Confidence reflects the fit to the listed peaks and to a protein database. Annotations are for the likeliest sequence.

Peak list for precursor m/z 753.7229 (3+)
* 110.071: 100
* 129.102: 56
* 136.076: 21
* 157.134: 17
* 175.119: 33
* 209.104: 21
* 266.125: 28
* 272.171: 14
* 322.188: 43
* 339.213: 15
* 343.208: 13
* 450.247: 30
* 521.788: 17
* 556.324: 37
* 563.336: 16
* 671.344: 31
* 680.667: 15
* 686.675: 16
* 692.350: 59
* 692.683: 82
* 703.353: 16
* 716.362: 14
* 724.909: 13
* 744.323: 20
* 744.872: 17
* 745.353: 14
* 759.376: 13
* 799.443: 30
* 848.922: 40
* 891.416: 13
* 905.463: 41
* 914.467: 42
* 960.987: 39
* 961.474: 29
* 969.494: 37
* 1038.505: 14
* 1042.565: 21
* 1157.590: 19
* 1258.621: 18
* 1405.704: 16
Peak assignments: y1 (175.119) | y2 (272.171) | y3 (343.208) | y5 (556.324) | y6 (671.344) | y7 (799.443) | y8 (914.467) | y9 (1042.565) | y9²⁺ (521.788) | y10 (1157.590) | y11 (1258.621) | y12 (1405.704) | y12²⁺ (703.353) | y14²⁺ (848.922) | y15²⁺ (905.463) | y16²⁺ (969.494) | y17³⁺ (692.350) | b3 (322.188) | b4 (450.247) | b5 (563.336) | y16-NH3²⁺ (960.987) | a2 (157.134) | internal AH (209.104) | internal HQ (266.125) | imm(H) (110.071) | imm(Y) (136.076) | y17³⁺ M+1 (692.683)
Interpretation: LAHQIYQFTDKDKDNVAPR
Estimated probability: 99%
Formula: C100H155N29O31
Monoisotopic mass: 2258.1444 Da
Mass error: +1.1 ppm
Share of listed intensity explained: 78%
Protein match: Pro-adrenomedullin (ADM, P35318)
Protein positions: 120-138
Organism: Homo sapiens
Residues whose order the peaks leave open: L1-A2, Y6-Q7, N15-V16

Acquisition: Species: Homo sapiens. The sample: material: integrin adhesion complexes from keratinocytes; time: 72 h culture; extract: DTBP-crosslinked integrin adhesion complex isolation, in-gel trypsin digestion. The peptides come from proteins digested with trypsin. Run on Q Exactive HF.